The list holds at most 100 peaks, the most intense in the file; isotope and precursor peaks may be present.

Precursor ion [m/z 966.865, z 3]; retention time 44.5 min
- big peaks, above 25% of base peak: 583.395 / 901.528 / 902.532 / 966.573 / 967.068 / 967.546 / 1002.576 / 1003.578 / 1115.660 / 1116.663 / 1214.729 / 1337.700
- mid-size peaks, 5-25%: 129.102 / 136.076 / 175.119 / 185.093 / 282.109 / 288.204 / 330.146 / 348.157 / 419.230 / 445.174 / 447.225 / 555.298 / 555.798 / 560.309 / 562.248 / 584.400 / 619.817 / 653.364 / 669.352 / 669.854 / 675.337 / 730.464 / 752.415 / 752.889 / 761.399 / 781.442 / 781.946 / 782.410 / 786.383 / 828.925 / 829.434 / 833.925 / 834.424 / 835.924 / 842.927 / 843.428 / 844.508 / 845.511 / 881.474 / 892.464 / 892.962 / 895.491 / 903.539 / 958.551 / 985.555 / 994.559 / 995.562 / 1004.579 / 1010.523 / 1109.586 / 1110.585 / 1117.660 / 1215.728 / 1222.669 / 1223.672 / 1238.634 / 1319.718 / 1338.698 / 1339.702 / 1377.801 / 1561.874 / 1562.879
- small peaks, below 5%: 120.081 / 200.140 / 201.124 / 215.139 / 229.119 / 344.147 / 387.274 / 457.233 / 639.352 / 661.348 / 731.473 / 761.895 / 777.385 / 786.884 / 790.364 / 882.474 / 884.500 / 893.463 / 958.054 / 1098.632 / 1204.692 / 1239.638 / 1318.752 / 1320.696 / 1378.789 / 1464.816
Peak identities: 175.119: y1, 288.204: y2, 387.274: y3, 583.395: y5, 730.464: y6, 844.508: y7, 901.528: y8, 1002.576: y9, 1115.660: y10, 1214.729: y11, 1377.801: y12, 1464.816: y13, 1561.874: y14, 781.442: y14++, 895.491: y16++, 639.352: b6, 881.474: b8, 994.559: b9, 1109.586: b10, 555.298: b10++, 1222.669: b11, 1337.700: b12, 669.352: b12++, 761.399: b14++, 842.927: b15++, 892.464: b16++, 884.500: y8-NH3, 985.555: y9-NH3, 1098.632: y10-NH3, 752.889: b14-NH3++, 833.925: b15-H2O++, 185.093: internal PS, 200.140: internal AK, 201.124: internal LD-CO, 215.139: internal IT, 229.119: internal LD, 330.146: internal PSY-H2O, 344.147: internal DID, 348.157: internal PSY, 447.225: internal PSYV, 457.233: internal LDID, 560.309: internal PSYVI, 653.364: internal PAKDQL, 120.081: imm(F), 136.076: imm(Y), 555.798: b10++ isotope, 584.400: y5 isotope, 669.854: b12++ isotope, 731.473: y6 isotope, 761.895: b14++ isotope, 781.946: y14++ isotope, 834.424: b15-H2O++ isotope, 843.428: b15++ isotope, 845.511: y7 isotope, 882.474: b8 isotope, 892.962: b16++ isotope, 893.463: b16++ 2nd isotope, 902.532: y8 isotope, 903.539: y8 2nd isotope, 995.562: b9 isotope, 1003.578: y9 isotope, 1004.579: y9 2nd isotope, 1110.585: b10 isotope, 1116.663: y10 isotope, 1117.660: y10 2nd isotope, 1215.728: y11 isotope, 1223.672: b11 isotope, 1338.698: b12 isotope, 1339.702: b12 2nd isotope, 1562.879: y14 isotope
Peptide matches:
#1 VPAKDQLELDIDPSYVITGNFPVVIR (confidence 99%)
Mods: none | Monoisotopic mass: 2897.5539 Da | Explained intensity: 77% | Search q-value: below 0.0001 | Protein: 5-formaminoimidazole-4-carboxamide-1-(beta)-D-ribofuranosyl 5'-monophosphate synthetase (purP, Q6LXH8) | Location: 239-264 | Observed mass: 2897.573 Da | Residues the ladder does not order: V1-Q6, L7-E8, P22-V23

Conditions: Organisms in this study: Nitratidesulfovibrio vulgaris str. Hildenborough and Methanococcus maripaludis S2. Sample conditions: treatment: monoculture; material: whole cells; medium: CCMA medium, anaerobic, 37 °C; time: stationary phase. Proteins were subjected to digestion with trypsin. Instrument: Orbitrap Exploris 480, HCD.